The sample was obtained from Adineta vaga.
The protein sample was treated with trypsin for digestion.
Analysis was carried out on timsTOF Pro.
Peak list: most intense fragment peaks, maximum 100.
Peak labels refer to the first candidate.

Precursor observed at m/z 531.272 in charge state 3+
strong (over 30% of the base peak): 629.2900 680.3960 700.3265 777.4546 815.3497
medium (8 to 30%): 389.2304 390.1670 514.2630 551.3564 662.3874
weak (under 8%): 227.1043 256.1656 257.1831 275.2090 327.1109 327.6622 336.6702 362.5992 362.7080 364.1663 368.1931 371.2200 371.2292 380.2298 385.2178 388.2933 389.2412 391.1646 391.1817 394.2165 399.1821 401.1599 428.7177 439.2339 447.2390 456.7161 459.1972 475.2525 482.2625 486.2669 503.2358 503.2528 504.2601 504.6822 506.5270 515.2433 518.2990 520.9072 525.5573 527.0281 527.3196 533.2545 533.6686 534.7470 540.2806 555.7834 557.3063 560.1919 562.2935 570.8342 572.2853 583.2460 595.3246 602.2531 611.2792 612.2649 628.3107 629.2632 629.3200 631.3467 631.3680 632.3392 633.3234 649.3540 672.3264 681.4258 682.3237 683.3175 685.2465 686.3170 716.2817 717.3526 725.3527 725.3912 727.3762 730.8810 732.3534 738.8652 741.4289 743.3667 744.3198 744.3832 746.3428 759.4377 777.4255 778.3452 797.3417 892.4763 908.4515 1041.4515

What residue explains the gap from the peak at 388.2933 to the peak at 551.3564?
The observed gap, 163.0631, agrees with the residue mass of tyrosine (Y), 163.0633.

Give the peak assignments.
275.2090 (y2) | 388.2933 (y3) | 551.3564 (y4) | 680.3960 (y5) | 777.4546 (y6) | 389.2304 (y6 2+) | 892.4763 (y7) | 482.2625 (y8 2+) | 385.2178 (b3) | 514.2630 (b4) | 629.2900 (b5) | 700.3265 (b6) | 815.3497 (b7) | 1041.4515 (b9) | 662.3874 (y5-H2O) | 759.4377 (y6-H2O) | 368.1931 (b3-NH3) | 611.2792 (b5-H2O) | 612.2649 (b5-NH3) | 682.3237 (b6-H2O) | 797.3417 (b7-H2O) | 486.2669 (a4) | 227.1043 (internal-PE) | 390.1670 (internal-PEY) | 503.2528 (internal-PEYL) | 631.3467 (internal-PEYLK)

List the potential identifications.
  VREEDADPEYLKK	0.99